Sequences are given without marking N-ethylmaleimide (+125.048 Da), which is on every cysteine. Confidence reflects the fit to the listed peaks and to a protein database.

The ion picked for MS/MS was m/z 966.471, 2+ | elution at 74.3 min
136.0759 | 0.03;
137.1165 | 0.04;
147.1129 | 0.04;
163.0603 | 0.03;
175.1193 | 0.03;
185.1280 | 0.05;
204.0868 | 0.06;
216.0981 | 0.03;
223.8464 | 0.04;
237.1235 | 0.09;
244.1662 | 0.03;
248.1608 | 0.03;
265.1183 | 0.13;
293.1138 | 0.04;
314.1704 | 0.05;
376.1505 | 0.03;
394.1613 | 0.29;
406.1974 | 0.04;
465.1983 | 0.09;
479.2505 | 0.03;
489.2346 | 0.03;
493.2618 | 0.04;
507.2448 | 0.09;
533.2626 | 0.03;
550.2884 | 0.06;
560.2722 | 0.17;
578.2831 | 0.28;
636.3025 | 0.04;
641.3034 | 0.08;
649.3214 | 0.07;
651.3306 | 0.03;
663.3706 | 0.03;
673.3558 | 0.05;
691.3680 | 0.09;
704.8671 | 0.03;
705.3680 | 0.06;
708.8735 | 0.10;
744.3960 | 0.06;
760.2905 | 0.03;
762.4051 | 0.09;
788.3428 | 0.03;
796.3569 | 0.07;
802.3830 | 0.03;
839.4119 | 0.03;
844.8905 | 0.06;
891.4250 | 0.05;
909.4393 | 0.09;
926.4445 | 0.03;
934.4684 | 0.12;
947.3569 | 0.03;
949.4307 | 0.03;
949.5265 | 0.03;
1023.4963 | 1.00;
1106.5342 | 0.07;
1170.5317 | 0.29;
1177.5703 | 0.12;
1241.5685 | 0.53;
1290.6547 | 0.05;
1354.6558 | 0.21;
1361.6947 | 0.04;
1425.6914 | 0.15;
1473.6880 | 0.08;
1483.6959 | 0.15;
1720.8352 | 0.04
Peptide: TYEIAIAM(ox)PSSTASSSATK
Assignment confidence: near certain
Modified residues: oxidation on M8
Calculated mass: 1930.9194 Da
Cleavages seen: 13 of 18
Source protein: choline-phosphate cytidylyltransferase (Pcyt1, Q7K4C7)
Position in protein: 37-55
Precursor neutral mass: 1930.927 Da
Order not fixed by the main ion series: T1-Y2, S11-T12, A13-S14, S15-A17
Peak labels:
136.0759 | 0.03 Y immonium;
137.1165 | 0.04 unassigned;
147.1129 | 0.04 y1;
163.0603 | 0.03 unassigned;
175.1193 | 0.03 unassigned;
185.1280 | 0.05 internal IA;
204.0868 | 0.06 unassigned;
216.0981 | 0.03 unassigned;
223.8464 | 0.04 unassigned;
237.1235 | 0.09 a2;
244.1662 | 0.03 unassigned;
248.1608 | 0.03 y2;
265.1183 | 0.13 b2;
293.1138 | 0.04 internal YE;
314.1704 | 0.05 internal EIA;
376.1505 | 0.03 b3-H2O;
394.1613 | 0.29 b3;
406.1974 | 0.04 internal YEI;
465.1983 | 0.09 unassigned;
479.2505 | 0.03 a4;
489.2346 | 0.03 b4-H2O;
493.2618 | 0.04 y5;
507.2448 | 0.09 b4;
533.2626 | 0.03 unassigned;
550.2884 | 0.06 a5;
560.2722 | 0.17 b5-H2O;
578.2831 | 0.28 b5;
636.3025 | 0.04 unassigned;
641.3034 | 0.08 unassigned;
649.3214 | 0.07 unassigned;
651.3306 | 0.03 y7;
663.3706 | 0.03 a6;
673.3558 | 0.05 b6-H2O;
691.3680 | 0.09 b6;
704.8671 | 0.03 unassigned;
705.3680 | 0.06 unassigned;
708.8735 | 0.10 unassigned;
744.3960 | 0.06 b7-H2O;
760.2905 | 0.03 unassigned;
762.4051 | 0.09 b7;
788.3428 | 0.03 unassigned;
796.3569 | 0.07 unassigned;
802.3830 | 0.03 unassigned;
839.4119 | 0.03 y9;
844.8905 | 0.06 unassigned;
891.4250 | 0.05 b8-H2O;
909.4393 | 0.09 b8;
926.4445 | 0.03 y10;
934.4684 | 0.12 p-CH4SO^2;
947.3569 | 0.03 unassigned;
949.4307 | 0.03 unassigned;
949.5265 | 0.03 unassigned;
1023.4963 | 1.00 y11;
1106.5342 | 0.07 y12-CH4SO;
1170.5317 | 0.29 y12;
1177.5703 | 0.12 y13-CH4SO;
1241.5685 | 0.53 y13;
1290.6547 | 0.05 y14-CH4SO;
1354.6558 | 0.21 y14;
1361.6947 | 0.04 y15-CH4SO;
1425.6914 | 0.15 y15;
1473.6880 | 0.08 unassigned;
1483.6959 | 0.15 unassigned;
1720.8352 | 0.04 unassigned

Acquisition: Derived from Drosophila melanogaster. The sample: strain: S2R+; material: cells; silac mix: Hakai knockdown (heavy) vs lacZ control knockdown (light), forward. Digestion: trypsin. The fragmentation method was HCD, and the measurements were made on Q Exactive Plus.